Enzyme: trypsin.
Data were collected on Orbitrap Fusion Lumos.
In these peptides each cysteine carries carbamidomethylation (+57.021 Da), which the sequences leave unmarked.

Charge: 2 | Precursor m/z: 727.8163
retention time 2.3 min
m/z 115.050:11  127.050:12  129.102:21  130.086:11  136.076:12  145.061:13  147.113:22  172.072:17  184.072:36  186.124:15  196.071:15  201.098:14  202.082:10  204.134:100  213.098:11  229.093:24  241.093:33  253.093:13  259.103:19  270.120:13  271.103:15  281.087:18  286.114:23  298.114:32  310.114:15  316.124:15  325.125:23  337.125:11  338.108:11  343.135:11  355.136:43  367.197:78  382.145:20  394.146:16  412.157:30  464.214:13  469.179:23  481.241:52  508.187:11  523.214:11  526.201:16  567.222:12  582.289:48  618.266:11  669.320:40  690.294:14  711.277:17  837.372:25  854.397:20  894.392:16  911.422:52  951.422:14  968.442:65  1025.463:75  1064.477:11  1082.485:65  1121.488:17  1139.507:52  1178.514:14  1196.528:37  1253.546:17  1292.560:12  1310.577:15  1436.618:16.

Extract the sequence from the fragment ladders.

The precursor ion (m/z 727.8163, charge 2+) has a neutral mass of 1453.618 Da.

y series, read from the C-terminus, beginning at water plus a proton (19.018):
y1 147.113: +128.095 = K
y2 204.134: +57.021 = G
y3 367.197: +163.063 = Y
y4 481.241: +114.044 = N
y5 582.289: +101.048 = T
y6 669.320: +87.031 = S
y8 854.397: +185.077 = a gap that may be A + N, or G + Q (this step gives no order)
y9 911.422: +57.025 = G
y10 968.442: +57.020 = G
y11 1025.463: +57.021 = G
y12 1082.485: +57.022 = G
y13 1139.507: +57.022 = G
y14 1196.528: +57.021 = G
y15 1253.546: +57.018 = G
y16 1310.577: +57.031 = G
Beyond the last y ion, up to the whole peptide (MH+): 144.05 = a gap that may be G + S (this step gives no order)

b series, N-terminal end first, starting from the mass of a proton (1.007):
b2 145.061: +144.054 = a gap that may be G + S (this step gives no order)
b3 202.082: +57.021 = G
b4 259.103: +57.021 = G
b5 316.124: +57.021 = G

From these steps alone: [gap 144.054]GGGGGGGG[gap 185.077]STNYGK.

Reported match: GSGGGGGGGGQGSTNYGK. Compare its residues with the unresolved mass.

144.054 = GS (calculated 144.053)
185.077 = QG (calculated 185.080)
Peptide mass: 1453.618 Da (calculated).

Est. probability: 99%
Identified fragments: [(115.050, "int. GG"), (127.050, "b2-H2O"), (129.102, "y1-H2O"), (130.086, "y1-NH3"), (136.076, "Imm-Y"), (145.061, "b2"), (147.113, "y1"), (172.072, "int. GGG"), (184.072, "b3-H2O"), (186.124, "y2-H2O"), (202.082, "b3"), (204.134, "y2"), (229.093, "int. GGGG"), (241.093, "b4-H2O"), (259.103, "b4"), (298.114, "b5-H2O"), (316.124, "b5"), (355.136, "b6-H2O"), (367.197, "y3"), (412.157, "b7-H2O"), (464.214, "y4-NH3"), (469.179, "b8-H2O"), (481.241, "y4"), (526.201, "b9-H2O"), (582.289, "y5"), (669.320, "y6"), (690.294, "y17-H2O++"), (711.277, "b11-H2O"), (837.372, "y8-NH3"), (854.397, "y8"), (894.392, "y9-NH3"), (911.422, "y9"), (951.422, "y10-NH3"), (968.442, "y10"), (1025.463, "y11"), (1064.477, "y12-H2O"), (1082.485, "y12"), (1121.488, "y13-H2O"), (1139.507, "y13"), (1178.514, "y14-H2O"), (1196.528, "y14"), (1253.546, "y15"), (1292.560, "y16-H2O"), (1310.577, "y16")]